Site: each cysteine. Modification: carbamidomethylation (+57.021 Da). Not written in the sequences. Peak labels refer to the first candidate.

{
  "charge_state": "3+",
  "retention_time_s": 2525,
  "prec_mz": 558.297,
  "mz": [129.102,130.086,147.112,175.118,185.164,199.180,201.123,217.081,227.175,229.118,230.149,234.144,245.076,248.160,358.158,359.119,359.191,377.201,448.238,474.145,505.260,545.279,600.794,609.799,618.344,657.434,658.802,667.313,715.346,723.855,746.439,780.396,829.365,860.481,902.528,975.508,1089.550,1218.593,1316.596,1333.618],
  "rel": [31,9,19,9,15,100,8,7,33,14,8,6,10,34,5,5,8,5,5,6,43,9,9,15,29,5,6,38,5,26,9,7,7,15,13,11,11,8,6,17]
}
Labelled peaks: 129.102 = y1-H2O+, 130.086 = y1-NH3+, 147.112 = y1+, 199.180 = a2+, 201.123 = int(ID-CO), 217.081 = int(DE-CO), 227.175 = b2+, 229.118 = int(ID), 230.149 = y2-H2O+, 245.076 = int(DE), 248.160 = y2+, 358.158 = int(IDE), 359.119 = int(DEN), 359.191 = y3-H2O+, 377.201 = y3+, 448.238 = y4+, 474.145 = int(DEND), 505.260 = y5+, 545.279 = y10++, 600.794 = y11-H2O++, 609.799 = y11++, 618.344 = y6+, 658.802 = y12-NH3++, 667.313 = y12++, 715.346 = y13-NH3++, 723.855 = y13++, 746.439 = y7+, 780.396 = y14++, 860.481 = y8+, 975.508 = y9+, 1089.550 = y10+, 1218.593 = y11+, 1316.596 = y12-NH3+, 1333.618 = y12+
Sequence: ILIDENDNKIGAETK
Confidence: very strong, 99%
Alternatives: none
Calculated monoisotopic mass: 1671.8679 Da; Explained intensity: 91%; Bonds covered: 14 of 14; From protein: Isopentenyl-diphosphate Delta-isomerase 1 (IDI1, Q13907); Organism: Homo sapiens; Neutral mass: 1671.869 Da; Residues the ladder does not order: none

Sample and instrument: The sample was prepared from Homo sapiens. Experimental condition: clinical group: histologically normal; time: fetal; material: liver; extract: basic reversed-phase peptide fractionation; method: basic reversed-phase fractionation, LTQ Orbitrap Elite; fraction: 22. Which fragmentation method? HCD.